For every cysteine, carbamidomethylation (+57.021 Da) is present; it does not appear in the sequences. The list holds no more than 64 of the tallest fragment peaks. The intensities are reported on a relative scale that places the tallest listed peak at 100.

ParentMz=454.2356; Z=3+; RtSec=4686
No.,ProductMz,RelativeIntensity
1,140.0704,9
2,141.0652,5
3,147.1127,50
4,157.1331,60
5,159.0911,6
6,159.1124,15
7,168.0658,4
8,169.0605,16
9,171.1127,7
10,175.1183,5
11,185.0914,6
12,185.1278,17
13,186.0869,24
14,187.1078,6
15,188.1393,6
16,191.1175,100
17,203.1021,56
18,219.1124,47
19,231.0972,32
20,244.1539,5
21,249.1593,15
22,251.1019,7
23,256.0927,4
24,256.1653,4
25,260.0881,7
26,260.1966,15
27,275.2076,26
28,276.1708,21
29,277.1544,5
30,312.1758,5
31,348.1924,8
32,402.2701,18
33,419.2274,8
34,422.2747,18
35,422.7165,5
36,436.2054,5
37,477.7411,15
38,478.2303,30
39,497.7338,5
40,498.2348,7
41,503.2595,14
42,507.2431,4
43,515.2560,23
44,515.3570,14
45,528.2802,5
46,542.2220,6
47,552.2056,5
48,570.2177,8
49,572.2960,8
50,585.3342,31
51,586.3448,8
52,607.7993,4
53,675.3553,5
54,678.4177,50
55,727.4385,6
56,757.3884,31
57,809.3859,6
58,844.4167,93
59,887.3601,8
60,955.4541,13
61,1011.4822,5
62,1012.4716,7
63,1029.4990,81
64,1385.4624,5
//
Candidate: FAIGQSGDYFKK
Confidence: 0.99
Runners-up: -
Calculated monoisotopic mass: 1359.6823 Da; Intensity explained: 63%; Backbone bonds with an ion: 8 of 11; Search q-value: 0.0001; Protein match: Uncharacterized protein (B9G79_06360, A0A1Z3N6Z0); Neutral mass: 1359.685 Da; Stretches of unproven order: F1-A2, G4-Q5, G7-D8
Ion assignments:
  147.1127 y1
  157.1331 int(AI-CO)
  171.1127 int(IG)
  185.1278 int(AI)
  186.0869 int(GQ)
  191.1175 a2
  219.1124 b2
  260.0881 int(SGD)
  275.2076 y2
  276.1708 int(FK)
  422.2747 y3
  422.7165 y7 2+
  477.7411 y8-H2O 2+
  478.2303 y8-NH3 2+
  515.2560 y9 2+
  585.3342 y4
  607.7993 b11 2+
  757.3884 y6
  844.4167 y7
  955.4541 y8-NH3
  1011.4822 y9-H2O
  1012.4716 y9-NH3
  1029.4990 y9

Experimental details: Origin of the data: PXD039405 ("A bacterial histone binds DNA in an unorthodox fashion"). Experimental condition: organism: Bdellovibrio bacteriovorus; material: cells; extract: whole cell extract; method: Q Exactive, HCD, 120 min gradient. Proteolysis: trypsin. Fragmented using HCD.